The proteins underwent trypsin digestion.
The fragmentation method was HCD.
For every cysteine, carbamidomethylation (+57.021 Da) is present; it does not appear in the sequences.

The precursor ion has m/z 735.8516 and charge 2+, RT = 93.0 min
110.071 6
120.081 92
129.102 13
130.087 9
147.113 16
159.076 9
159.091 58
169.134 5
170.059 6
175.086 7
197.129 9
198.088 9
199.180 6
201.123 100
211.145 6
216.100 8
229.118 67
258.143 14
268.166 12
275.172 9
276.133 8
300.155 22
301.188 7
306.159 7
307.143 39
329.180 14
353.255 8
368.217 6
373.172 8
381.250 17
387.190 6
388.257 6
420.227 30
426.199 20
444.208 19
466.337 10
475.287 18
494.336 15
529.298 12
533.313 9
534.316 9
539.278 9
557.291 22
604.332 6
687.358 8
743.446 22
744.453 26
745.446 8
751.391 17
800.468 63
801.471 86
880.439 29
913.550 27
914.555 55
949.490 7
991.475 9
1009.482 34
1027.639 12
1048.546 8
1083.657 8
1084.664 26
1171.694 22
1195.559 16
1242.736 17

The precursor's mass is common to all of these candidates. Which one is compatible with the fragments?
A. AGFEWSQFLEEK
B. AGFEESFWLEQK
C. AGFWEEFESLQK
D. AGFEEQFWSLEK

Candidate C.

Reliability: near certain, 99%
Annotation: 120.081 imm(F), 159.091 imm(W), 1009.482 y8, 880.439 y7, 444.208 b4-H2O, 475.287 y4, 751.391 y6, 1195.559 y9, 147.113 y1, 329.180 internal SLQ, 258.143 y2-NH3, 129.102 y1-H2O, 275.172 y2, 991.475 y8-H2O, 130.087 y1-NH3, 276.133 b3, 604.332 y5, 388.257 y3
Probable second peptide in the scan: DIASGLIGPLIICK, 2+, precursor 735.43. Ions: 229.118 b2, 300.155 b3, 307.143 y2, 420.227 y3, 533.313 y4, 557.291 b6, 743.446 y6, 800.468 y7, 913.550 y8, 1083.657 y10